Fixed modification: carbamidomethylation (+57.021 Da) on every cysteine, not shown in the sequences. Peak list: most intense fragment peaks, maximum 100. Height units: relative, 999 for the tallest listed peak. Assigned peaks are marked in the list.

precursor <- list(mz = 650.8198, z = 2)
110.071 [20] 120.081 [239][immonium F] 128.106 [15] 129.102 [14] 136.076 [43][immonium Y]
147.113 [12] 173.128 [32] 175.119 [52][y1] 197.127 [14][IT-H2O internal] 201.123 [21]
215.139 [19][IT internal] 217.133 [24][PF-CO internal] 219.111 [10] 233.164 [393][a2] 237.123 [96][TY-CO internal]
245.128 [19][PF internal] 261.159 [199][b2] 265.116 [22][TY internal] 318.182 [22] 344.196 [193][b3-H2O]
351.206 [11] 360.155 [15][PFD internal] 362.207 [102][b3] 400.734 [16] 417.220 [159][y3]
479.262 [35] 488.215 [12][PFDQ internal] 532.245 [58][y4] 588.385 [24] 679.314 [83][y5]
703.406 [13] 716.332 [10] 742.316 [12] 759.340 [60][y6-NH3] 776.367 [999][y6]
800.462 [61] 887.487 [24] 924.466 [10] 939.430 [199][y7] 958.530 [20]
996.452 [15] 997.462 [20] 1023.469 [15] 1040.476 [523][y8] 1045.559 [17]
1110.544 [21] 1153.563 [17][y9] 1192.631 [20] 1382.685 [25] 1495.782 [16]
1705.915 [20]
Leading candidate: FITYPFDQNR (99%)
Molecular formula: C61H85N15O17
Cleavages seen: 8 of 9
Measured neutral mass: 1299.625 Da

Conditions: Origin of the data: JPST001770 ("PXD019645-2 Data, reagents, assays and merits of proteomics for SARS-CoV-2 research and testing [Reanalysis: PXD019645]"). The protease here was trypsin. Acquisition was done on Orbitrap Fusion Lumos.